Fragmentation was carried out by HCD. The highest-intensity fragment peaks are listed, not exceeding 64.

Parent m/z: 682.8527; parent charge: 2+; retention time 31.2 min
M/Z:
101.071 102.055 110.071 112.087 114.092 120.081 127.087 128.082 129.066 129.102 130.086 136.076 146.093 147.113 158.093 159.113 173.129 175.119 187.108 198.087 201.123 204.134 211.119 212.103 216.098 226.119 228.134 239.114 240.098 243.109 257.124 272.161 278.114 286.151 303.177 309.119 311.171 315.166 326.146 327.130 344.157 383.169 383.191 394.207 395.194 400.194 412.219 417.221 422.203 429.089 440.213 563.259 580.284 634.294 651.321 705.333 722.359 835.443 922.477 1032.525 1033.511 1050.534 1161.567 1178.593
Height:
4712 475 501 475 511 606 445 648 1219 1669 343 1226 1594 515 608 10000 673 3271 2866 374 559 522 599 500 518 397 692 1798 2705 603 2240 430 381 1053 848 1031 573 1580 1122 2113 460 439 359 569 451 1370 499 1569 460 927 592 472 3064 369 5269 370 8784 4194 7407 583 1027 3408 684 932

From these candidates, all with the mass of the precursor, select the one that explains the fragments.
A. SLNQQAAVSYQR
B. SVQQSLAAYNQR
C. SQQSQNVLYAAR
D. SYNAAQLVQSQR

Candidate B: SVQQSLAAYNQR. Matched b and y ions stand at 6 for A, 12 for B, 3 for C and 2 for D.

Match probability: 0.99
Interpreted peaks: 159.113 = a2 | 722.359 = y6 | 922.477 = y8 | 651.321 = y5 | 101.071 = immonium Q | 835.443 = y7 | 1050.534 = y9 | 175.119 = y1 | 580.284 = y4 | 187.108 = b2 | 257.124 = internal QQ | 315.166 = b3 | 417.221 = y3 | 400.194 = y3-NH3 | 136.076 = immonium Y | 326.146 = internal QQS-H2O | 286.151 = y2-NH3 | 1033.511 = y9-NH3 | 1178.593 = y10 | 303.177 = y2 | 228.134 = internal VQ | 1161.567 = y10-NH3 | 173.129 = internal SL-CO | 158.093 = y1-NH3 | 243.109 = internal NQ | 1032.525 = y9-H2O | 201.123 = internal SL | 216.098 = internal QS | 112.087 = immonium R-NH3 | 563.259 = y4-NH3 | 344.157 = internal QQS | 272.161 = internal SLA | 278.114 = internal YN | 198.087 = internal QS-H2O | 705.333 = y6-NH3 | 634.294 = y5-NH3